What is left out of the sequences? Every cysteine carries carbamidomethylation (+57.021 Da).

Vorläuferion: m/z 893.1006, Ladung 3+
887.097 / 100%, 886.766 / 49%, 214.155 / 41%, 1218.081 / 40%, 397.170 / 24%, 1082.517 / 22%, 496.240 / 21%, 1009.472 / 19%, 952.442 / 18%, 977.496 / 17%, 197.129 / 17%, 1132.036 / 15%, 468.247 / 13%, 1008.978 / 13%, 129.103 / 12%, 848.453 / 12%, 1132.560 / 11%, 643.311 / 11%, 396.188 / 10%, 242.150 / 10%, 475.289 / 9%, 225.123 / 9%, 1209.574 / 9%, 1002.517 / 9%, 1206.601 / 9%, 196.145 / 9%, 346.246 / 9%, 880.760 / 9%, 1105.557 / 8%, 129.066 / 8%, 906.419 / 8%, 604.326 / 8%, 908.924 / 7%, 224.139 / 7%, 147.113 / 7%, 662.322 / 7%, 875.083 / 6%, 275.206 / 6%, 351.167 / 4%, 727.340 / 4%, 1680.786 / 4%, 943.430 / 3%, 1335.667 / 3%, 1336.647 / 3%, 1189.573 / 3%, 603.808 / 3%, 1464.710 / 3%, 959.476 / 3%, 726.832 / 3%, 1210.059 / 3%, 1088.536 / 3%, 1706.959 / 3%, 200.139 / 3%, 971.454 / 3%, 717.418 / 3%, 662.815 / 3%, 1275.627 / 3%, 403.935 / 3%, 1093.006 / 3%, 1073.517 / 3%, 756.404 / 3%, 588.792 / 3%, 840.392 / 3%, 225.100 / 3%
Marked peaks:
147.113 → y1
275.206 → y2
346.246 → y3
475.289 → y4
604.326 → y5
717.418 → y6
848.453 → y7
977.496 → y8
1105.557 → y9
1206.601 → y10
603.808 → y10++
1335.667 → y11
1464.710 → y12
840.392 → y14++
908.924 → y15++
952.442 → y16++
1008.978 → y17++
1082.517 → y18++
1132.036 → y19++
1189.573 → y20++
1218.081 → y21++
242.150 → b2
129.103 → y1-H2O
959.476 → y8-H2O
1088.536 → y9-NH3
943.430 → y16-H2O++
1073.517 → y18-H2O++
1209.574 → y21-NH3++
224.139 → b2-H2O
225.123 → b2-NH3
396.188 → b4-H2O
397.170 → b4-NH3
496.240 → b5-NH3
643.311 → b6-NH3
756.404 → b7-NH3
662.322 → b12-H2O++
662.815 → b12-NH3++
726.832 → b13-H2O++
727.340 → b13-NH3++
906.419 → b16-NH3++
971.454 → b17-H2O++
1093.006 → b19-NH3++
214.155 → a2
886.766 → precursor-H2O+++
887.097 → precursor-NH3+++
200.139 → internal AK
225.100 → internal SH
1009.472 → y17++ iso1
Candidates: {"QIGDVFISHSQEETQEMLEEAKK with an M+1 precursor": 0.90}
Mods: none
Monoisotopic mass: 2675.2749 Da
Explained intensity: 85%
Cleavages seen: 20 of 22
Species: Homo sapiens
Measured neutral mass: 2676.280 Da (M+1 peak)
Residues the ladder does not order: Q1-I2, S10-Q11

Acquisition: The sample was sourced from Homo sapiens. Tandem mass spectra were obtained by HCD.